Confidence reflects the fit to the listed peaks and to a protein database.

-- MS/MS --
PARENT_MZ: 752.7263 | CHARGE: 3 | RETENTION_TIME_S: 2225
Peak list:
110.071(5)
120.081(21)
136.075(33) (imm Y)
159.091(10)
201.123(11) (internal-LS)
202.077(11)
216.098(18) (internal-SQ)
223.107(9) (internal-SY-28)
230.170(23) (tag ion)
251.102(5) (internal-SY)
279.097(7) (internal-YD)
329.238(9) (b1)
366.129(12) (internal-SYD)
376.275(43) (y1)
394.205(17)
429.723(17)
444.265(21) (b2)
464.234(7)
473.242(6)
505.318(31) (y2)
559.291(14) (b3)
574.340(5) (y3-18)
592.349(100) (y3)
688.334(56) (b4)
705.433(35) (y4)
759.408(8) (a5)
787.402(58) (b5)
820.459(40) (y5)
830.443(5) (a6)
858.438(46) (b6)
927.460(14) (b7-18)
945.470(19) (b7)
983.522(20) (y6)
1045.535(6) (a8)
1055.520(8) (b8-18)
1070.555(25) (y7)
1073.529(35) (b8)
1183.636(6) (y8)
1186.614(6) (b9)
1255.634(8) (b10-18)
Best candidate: [+229.1629]-VN[+0.9840]DEVASQLSYDISEK[+229.1629]
P(correct): 0.99
Elemental formula: C92[13C]8H160N20[15N]2O36 | Monoisotopic mass: 2255.1575 Da | Error: -0.2 ppm | Matched intensity: 88% | Bonds covered: 15 of 15 | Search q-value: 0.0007 | Measured neutral mass: 2255.157 Da

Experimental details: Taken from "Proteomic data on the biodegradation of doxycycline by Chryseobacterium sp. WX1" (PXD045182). Sample from Chryseobacterium sp. P567. Conditions of this sample: strain: WX1; material: cells; time: 24 h; medium: doxycycline degradation medium. Proteolysis: trypsin. Recorded with HCD fragmentation (instrument: Orbitrap Exploris 480).